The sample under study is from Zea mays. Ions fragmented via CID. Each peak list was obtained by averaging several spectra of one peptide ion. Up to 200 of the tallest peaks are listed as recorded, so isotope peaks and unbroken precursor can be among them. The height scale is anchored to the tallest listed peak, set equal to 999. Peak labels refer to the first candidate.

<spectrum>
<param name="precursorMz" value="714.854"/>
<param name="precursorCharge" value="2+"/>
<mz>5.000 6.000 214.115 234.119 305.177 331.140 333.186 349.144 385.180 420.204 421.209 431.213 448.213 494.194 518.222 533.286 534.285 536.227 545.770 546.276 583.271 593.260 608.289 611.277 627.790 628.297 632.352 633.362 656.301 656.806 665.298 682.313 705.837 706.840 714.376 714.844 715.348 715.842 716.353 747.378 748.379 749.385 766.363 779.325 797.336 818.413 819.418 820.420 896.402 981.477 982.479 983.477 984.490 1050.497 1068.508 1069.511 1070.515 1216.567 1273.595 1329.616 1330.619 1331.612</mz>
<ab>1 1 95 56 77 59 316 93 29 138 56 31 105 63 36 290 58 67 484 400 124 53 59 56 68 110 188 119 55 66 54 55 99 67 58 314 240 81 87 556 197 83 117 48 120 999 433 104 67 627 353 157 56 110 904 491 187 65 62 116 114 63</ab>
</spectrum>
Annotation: 305.177 [y3], 420.204 [y4], 533.286 [y5], 632.352 [y6], 747.378 [y7], 818.413 [y8], 981.477 [y9], 1068.508 [y10], 608.289 [y11++], 1329.616 [y13], 214.115 [b3], 448.213 [b5], 611.277 [b6], 682.313 [b7], 797.336 [b8], 896.402 [b9], 1050.497 [y10-H2O], 627.790 [y12-H2O++], 656.301 [y13-H2O++], 593.260 [b6-H2O], 779.325 [b8-H2O], 583.271 [a6], 705.837 [p-H2O++], 714.844 [p++], 349.144 [int. GGFS], 421.209 [y4 isotope], 534.285 [y5 isotope], 633.362 [y6 isotope], 656.806 [y13-H2O++ isotope], 715.348 [p++ isotope], 715.842 [p++ 2nd isotope], 716.353 [p++ 3rd isotope], 748.379 [y7 isotope], 749.385 [y7 2nd isotope], 819.418 [y8 isotope], 820.420 [y8 2nd isotope], 982.479 [y9 isotope], 983.477 [y9 2nd isotope], 984.490 [y9 3rd isotope], 1069.511 [y10 isotope], 1070.515 [y10 2nd isotope], 1330.619 [y13 isotope], 1331.612 [y13 2nd isotope]
Candidate sequences:
* VGGFSYADVLDSAK (0.99)
PTMs: none
Formula: C64H97N15O22
Calculated mass: 1427.6933 Da
Residues the ladder does not order: S12-K14